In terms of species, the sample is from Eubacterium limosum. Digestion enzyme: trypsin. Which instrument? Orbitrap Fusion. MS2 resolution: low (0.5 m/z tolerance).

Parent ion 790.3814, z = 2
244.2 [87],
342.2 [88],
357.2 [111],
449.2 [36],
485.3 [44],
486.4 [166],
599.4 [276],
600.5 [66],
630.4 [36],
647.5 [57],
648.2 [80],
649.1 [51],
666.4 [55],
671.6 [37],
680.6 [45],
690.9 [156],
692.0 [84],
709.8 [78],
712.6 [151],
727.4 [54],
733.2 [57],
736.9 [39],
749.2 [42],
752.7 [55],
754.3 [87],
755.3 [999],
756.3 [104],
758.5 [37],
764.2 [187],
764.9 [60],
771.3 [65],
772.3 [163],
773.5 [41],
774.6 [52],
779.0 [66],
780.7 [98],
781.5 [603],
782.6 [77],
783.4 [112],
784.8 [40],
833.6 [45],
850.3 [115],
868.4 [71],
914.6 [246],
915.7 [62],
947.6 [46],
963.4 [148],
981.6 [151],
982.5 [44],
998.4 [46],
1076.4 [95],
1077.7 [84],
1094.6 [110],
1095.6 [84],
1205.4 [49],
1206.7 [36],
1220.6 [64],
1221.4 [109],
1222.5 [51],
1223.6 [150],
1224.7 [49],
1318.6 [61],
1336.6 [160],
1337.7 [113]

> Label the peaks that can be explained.
244.2 y2 +PK
357.2 y3 +I
486.4 y4 +E
599.4 y5 +L
712.6 y6 +I
783.4 y7 +A
914.6 y8 +M
1077.7 y9 +Y
666.4 b5
868.4 b7 +MA
981.6 b8 +I
1094.6 b9 +L
1223.6 b10 +E
1336.6 b11 +I
485.3 b4-H2O
648.2 b5-H2O
850.3 b7-H2O
963.4 b8-H2O
1205.4 b10-H2O
781.5 p-H2O 2+
600.5 y5 M+1
915.7 y8 M+1
982.5 b8 M+1
1095.6 b9 M+1
1224.7 b10 M+1
1337.7 b11 M+1

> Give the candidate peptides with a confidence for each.
EDEEYMAILEIPK 0.99

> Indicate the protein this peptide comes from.
Polyphosphate kinase (ppk, A0ABT5UNV0), residues 178 to 190.